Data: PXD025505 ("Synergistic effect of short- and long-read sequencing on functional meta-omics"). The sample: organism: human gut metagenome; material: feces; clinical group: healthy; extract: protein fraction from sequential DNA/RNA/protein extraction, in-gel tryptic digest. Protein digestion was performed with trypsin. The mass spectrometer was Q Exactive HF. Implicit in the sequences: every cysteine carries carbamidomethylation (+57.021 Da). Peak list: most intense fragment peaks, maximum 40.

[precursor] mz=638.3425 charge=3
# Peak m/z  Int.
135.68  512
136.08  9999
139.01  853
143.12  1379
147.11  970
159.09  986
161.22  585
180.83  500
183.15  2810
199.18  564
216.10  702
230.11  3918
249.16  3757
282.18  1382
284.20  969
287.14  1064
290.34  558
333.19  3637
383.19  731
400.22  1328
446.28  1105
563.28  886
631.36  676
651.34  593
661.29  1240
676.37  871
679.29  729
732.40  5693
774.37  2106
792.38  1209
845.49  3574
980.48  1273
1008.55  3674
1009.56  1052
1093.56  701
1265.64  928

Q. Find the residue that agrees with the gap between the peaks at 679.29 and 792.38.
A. The separation is 113.09, consistent with leucine or isoleucine (L/I) at residue mass 113.08.

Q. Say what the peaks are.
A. 147.11 -> y1 +K; 333.19 -> y2 +W; 446.28 -> y3 +L; 631.36 -> y5 +NA; 732.40 -> y6 +T; 845.49 -> y7 +L; 1008.55 -> y8 +Y; 230.11 -> b2 +TQ; 679.29 -> b7; 792.38 -> b8 +L; 661.29 -> b7-H2O; 774.37 -> b8-H2O; 1265.64 -> b12-NH3; 216.10 -> int TN; 284.20 -> int GLL; 287.14 -> int TNA; 400.22 -> int LTNA; 136.08 -> imm. Y; 159.09 -> imm. W

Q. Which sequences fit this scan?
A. TQATGYGLLYLTNALWK [0.99]

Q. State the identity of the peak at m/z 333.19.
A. For m/z 333.19, the assignment is y2: the last 2 residues (WK), charge 1+.